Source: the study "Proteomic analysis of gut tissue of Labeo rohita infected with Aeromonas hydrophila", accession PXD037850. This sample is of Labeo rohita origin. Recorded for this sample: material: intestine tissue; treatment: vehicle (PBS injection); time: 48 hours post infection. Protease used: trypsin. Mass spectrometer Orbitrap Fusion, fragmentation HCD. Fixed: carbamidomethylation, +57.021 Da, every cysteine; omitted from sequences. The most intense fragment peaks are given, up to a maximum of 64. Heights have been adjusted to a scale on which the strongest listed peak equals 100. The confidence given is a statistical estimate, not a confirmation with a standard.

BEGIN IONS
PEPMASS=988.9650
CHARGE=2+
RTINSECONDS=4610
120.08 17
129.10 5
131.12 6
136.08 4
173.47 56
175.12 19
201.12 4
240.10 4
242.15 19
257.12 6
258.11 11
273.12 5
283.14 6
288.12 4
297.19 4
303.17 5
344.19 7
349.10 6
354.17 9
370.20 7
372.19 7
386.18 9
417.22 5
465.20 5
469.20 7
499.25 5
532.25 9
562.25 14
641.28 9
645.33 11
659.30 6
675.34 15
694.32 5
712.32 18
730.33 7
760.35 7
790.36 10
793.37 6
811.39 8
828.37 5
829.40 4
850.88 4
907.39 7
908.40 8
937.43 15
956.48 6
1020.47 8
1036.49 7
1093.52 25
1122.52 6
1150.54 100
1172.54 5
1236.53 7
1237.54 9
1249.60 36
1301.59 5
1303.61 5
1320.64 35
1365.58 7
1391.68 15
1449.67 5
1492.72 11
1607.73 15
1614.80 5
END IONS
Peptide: LQQELEDTLM[+15.9949]DLDNQR
Confidence in the match: 99%
Competing matches: none
Modified residues: oxidation on M10
Calculated monoisotopic mass: 1975.9157 Da
Error: -0.1 ppm
Matched intensity: 20%
Bond coverage: 13 of 15
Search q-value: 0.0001
Source protein: Myosin-11-like isoform X1 (ROHU_015601, A0A498NNZ3)
Position in protein: 1301-1316
Taxon: Labeo rohita
Neutral mass: 1975.915 Da
Residues whose order the peaks leave open: L1-Q2, D7-T8
Ion assignments: y1 = 175.12, y2 = 303.17, y3 = 417.22, y4 = 532.25, y5 = 645.33, y6 = 760.35, y7 = 907.39, y8 = 1020.47, y10 = 1236.53, y11 = 1365.58, y13 = 1607.73, b2 = 242.15, b3 = 370.20, b4 = 499.25, y8-64 = 956.48, y11-64 = 1301.59